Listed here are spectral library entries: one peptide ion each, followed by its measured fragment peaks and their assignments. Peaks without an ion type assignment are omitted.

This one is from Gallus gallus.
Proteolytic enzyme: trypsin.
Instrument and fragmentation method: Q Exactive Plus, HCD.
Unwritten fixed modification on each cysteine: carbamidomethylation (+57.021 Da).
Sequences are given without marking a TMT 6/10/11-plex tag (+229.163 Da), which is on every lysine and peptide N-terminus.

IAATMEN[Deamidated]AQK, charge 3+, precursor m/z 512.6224
101.071 [75] = immonium Q
102.055 [191] = immonium E
104.053 [492] = immonium M
159.076 [174] = int N[Deamidated]A-CO
187.072 [58] = int N[Deamidated]A
205.100 [36] = int TM-CO
227.066 [69] = int EN[Deamidated]-H2O
230.170 [475] = intact tag
233.095 [39] = int TM
244.157 [152] = y2-NH3++
245.076 [33] = int EN[Deamidated]
252.670 [25] = y2++
261.090 [60] = int ME
315.259 [110] = a1+
343.254 [212] = b1+
376.118 [45] = int MEN[Deamidated]
376.275 [796] = y1+
414.291 [272] = b2+
457.334 [41] = a3+
485.327 [527] = b3+
487.307 [317] = y2-NH3+
504.333 [620] = y2+
558.377 [88] = a4+
568.365 [410] = b4-H2O+
575.371 [276] = y3+
586.375 [999] = b4+
672.387 [32] = y4-H2O+
673.377 [60] = y4-NH3+
689.424 [63] = a5+
690.398 [284] = y4+
699.404 [100] = b5-H2O+
717.415 [239] = b5+
801.434 [71] = y5-H2O+
819.442 [54] = y5+
846.459 [144] = b6+
961.482 [79] = b7+
Conf.: almost certain, 99%

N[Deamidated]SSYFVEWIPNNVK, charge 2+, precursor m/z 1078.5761
159.091 [76] = immonium W
212.103 [35] = int PN
230.170 [333] = intact tag
326.145 [84] = int PNN
345.196 [790] = b1+
376.275 [291] = y1+
432.228 [67] = b2+
475.344 [87] = y2+
491.260 [35] = a3+
589.389 [116] = y3+
654.326 [77] = a4+
682.324 [122] = b4+
703.430 [28] = y4+
783.451 [83] = y5-NH3+
800.481 [999] = y5+
829.392 [199] = b5+
913.556 [109] = y6+
928.461 [148] = b6+
1057.504 [275] = b7+
1099.634 [93] = y7+
1243.585 [283] = b8+
1356.668 [159] = b9+
1474.832 [35] = y10+
Conf.: almost certain, 99%

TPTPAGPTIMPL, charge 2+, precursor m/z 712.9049
104.053 [61] = immonium M
169.097 [27] = int PA
171.112 [56] = int PT-CO
181.096 [145] = int PT-H2O
199.107 [41] = int PT
201.105 [29] = int MP-CO
226.117 [27] = int PAG
229.100 [27] = int MP
229.154 [999] = y2+
230.171 [152] = intact tag
238.118 [263] = int GPT-H2O
256.129 [30] = int GPT
331.216 [125] = b1+
360.194 [53] = y3+
424.216 [32] = int PTPAG
511.305 [68] = b3-H2O+
529.316 [274] = b3+
669.409 [46] = a5+
697.406 [356] = b5+
754.428 [393] = b6+
924.528 [62] = a8+
934.517 [321] = b8-H2O+
952.527 [272] = b8+
1037.612 [150] = a9+
1047.592 [32] = b9-H2O+
1065.612 [203] = b9+
1168.658 [34] = a10+
1196.659 [100] = b10+
Conf.: almost certain, 99%

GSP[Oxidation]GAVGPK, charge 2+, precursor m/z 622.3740
230.170 [764] = intact tag
242.112 [62] = int P[Oxidation]GA
259.195 [71] = a1+
287.190 [251] = b1+
346.228 [374] = a2+
374.222 [581] = b2+
376.274 [136] = y1+
473.327 [503] = y2+
479.284 [36] = y8++
530.348 [999] = y3+
544.293 [101] = b4+
587.330 [239] = a5+
613.369 [220] = parent-H2O++
615.328 [519] = b5+
629.416 [326] = y4+
686.400 [169] = a6+
700.458 [59] = y5+
714.398 [534] = b6+
757.475 [77] = y6+
771.415 [338] = b7+
870.520 [563] = y7+
Conf.: highly likely, 90%